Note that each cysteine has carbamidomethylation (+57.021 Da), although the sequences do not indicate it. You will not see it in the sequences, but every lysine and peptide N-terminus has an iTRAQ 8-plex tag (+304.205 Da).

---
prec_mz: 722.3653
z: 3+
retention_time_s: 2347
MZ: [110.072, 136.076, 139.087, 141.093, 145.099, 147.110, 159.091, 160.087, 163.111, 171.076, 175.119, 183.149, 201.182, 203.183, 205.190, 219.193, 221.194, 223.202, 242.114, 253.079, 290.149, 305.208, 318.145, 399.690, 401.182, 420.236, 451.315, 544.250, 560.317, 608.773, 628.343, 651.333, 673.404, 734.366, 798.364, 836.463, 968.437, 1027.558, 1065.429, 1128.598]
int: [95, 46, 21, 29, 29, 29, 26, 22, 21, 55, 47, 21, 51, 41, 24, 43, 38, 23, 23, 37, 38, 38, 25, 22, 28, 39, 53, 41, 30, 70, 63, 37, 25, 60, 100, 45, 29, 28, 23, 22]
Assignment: DAQDHTDEIYISLGGAR [very strong]
Precursor error: +1.7 ppm
Bonds covered: 8 of 16
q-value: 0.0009
From protein: HEAT repeat-containing protein 6 (C7M84_009130, A0A423T7R6)
Organism: Penaeus vannamei
Observed mass: 2164.074 Da
Assigned peaks:
110.072  immonium H
136.076  immonium Y
175.119  y1
420.236  b1
544.250  b7^2+
560.317  y6
608.773  b8^2+
673.404  y7
734.366  b4
836.463  y8

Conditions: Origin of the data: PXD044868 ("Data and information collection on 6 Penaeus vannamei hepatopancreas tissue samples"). Sample: Penaeus vannamei. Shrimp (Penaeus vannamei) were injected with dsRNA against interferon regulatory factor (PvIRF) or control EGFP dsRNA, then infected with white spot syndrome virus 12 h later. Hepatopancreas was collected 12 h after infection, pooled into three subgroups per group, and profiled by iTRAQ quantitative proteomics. Conditions of this sample: material: hepatopancreas; treatment: white spot syndrome virus infection; time: 12 h post infection. Protease: trypsin. Data acquired on Q Exactive HF.